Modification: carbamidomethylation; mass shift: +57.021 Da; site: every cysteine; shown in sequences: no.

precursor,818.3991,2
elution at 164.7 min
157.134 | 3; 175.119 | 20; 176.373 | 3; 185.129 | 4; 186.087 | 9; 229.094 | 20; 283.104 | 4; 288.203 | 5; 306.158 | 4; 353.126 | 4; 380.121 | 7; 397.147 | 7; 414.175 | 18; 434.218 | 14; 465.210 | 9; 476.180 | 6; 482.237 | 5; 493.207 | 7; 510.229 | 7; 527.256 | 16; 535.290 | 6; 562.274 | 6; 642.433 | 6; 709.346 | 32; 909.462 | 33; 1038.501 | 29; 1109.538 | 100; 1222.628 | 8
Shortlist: {"ANNNIAESIFQQMR": "99%"}
Calculated monoisotopic mass: 1634.7835 Da; Precursor error: +0.1 ppm; Backbone bonds with an ion: 10 of 13; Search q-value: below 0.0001; Observed mass: 1634.784 Da; Order not fixed by the main ion series: A1-N2, S8-I9
Peak identities:
internal IA-CO	157.134
y1	175.119
internal IA	185.129
b2	186.087
internal NN	229.094
b3-NH3	283.104
y2	306.158
b4-NH3	397.147
b4	414.175
y3	434.218
b5-NH3	510.229
b5	527.256
y4	562.274
y5	709.346
y7	909.462
y8	1038.501
y9	1109.538
y10	1222.628

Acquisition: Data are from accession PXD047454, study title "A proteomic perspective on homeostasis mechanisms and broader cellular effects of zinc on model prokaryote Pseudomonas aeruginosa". Biological source: Pseudomonas aeruginosa PAO1. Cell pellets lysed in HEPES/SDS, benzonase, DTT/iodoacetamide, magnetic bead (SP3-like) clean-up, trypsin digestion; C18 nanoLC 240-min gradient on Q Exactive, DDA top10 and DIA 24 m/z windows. The sample: material: cells; medium: M9 minimal medium; time: 16 h (mid-log phase). The protein sample was treated with trypsin for digestion. Note that the instrument was Q Exactive.